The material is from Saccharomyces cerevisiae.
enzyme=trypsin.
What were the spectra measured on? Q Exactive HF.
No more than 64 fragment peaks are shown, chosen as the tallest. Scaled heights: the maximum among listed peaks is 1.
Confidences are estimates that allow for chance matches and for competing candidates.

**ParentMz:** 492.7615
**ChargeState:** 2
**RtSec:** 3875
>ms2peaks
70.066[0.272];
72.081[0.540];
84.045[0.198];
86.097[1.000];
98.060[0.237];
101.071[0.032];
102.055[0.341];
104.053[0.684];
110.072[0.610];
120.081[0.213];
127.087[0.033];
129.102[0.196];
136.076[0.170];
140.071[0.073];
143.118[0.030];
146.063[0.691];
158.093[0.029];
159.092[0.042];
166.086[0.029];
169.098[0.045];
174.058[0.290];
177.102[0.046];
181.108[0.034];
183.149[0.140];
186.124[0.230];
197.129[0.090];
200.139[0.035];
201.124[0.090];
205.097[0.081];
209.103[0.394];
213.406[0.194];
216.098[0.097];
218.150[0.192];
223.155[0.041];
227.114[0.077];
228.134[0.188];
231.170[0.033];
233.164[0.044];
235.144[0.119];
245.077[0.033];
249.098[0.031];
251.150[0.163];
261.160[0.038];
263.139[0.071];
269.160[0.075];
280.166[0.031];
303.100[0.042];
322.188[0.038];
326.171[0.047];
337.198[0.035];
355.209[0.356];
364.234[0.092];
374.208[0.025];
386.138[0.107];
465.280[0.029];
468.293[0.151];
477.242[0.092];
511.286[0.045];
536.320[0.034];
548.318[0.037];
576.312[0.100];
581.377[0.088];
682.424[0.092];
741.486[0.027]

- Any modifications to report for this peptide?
  Yes, the peptide carries acetylation on the N-terminus.

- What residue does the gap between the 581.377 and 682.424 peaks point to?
  Gap 101.047: threonine (T), residue mass 101.048.

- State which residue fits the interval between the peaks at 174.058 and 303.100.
  The peaks are 129.042 apart, matching glutamate (E) with residue mass 129.043.

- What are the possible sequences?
  [Acetyl]-METLLHAK
Assignment confidence: 99%
Other candidates: none close

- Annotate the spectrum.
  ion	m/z
immonium L/I	86.10
a1	146.06
immonium M	104.05
immonium H	110.07
HA internal	209.10
y3	355.21
immonium E	102.06
b1	174.06
immonium E-H2O	84.05
y1-H2O	129.10
y2	218.15
LH internal	251.15
y4	468.29
b3-H2O	386.14
y6	682.42
LLH internal	364.23
y2-NH3	201.12
y5	581.38
b2	303.10
LH-CO internal	223.16
LHA internal	322.19
y3-H2O	337.20
y2-H2O	200.14
HA-CO internal	181.11
TLLH internal	465.28

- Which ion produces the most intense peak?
  It is immonium L/I at m/z 86.097: the immonium ion of leucine or isoleucine.

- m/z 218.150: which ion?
  m/z 218.150 is due to y2, that is, the last 2 residues (AK), charge 1+.